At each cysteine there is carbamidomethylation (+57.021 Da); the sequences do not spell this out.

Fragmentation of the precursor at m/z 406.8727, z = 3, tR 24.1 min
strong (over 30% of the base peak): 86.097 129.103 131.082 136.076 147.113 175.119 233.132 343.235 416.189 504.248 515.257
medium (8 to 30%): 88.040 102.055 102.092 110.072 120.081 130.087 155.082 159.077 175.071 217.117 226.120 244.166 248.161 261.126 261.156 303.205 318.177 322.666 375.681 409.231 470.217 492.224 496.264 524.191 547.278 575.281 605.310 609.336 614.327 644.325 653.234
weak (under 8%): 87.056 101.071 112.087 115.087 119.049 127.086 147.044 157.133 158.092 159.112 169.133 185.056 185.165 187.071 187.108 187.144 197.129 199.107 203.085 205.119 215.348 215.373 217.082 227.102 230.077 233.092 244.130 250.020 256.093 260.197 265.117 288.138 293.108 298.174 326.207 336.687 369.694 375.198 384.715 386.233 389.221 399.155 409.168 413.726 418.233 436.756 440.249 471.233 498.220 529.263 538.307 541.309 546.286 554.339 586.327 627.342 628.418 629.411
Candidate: KLM[Oxidation]DAPEDGVK
Conf.: 0.99
Mods: oxidation on M3; Formula: C51H87N13O19S; Cleavages seen: 7 of 10; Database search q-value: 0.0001; Protein match: peptidylprolyl isomerase (Esi_0197_0055, D8LHP1); Residues: 150-160; Measured neutral mass: 1217.596 Da
What each peak is:
immonium L/I 86.097
immonium D 88.040
immonium E 102.055
y1-18 129.103
y1-17 130.087
y1 147.113
y3 303.205
y6^2 322.666
b3 389.221
y4 418.233
b4-64 440.249
int PEDGV 498.220
b4 504.248
y5-18 529.263
y5 547.278
b5 575.281
y6 644.325

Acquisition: Organism(s): Ectocarpus siliculosus. Sample conditions: strain: Ec32; material: histones from isolated nuclei; extract: acid-extracted histones, SDS-PAGE gel band, protease digest. Digested with trypsin. How were the spectra acquired? On Q Exactive HF-X, using HCD.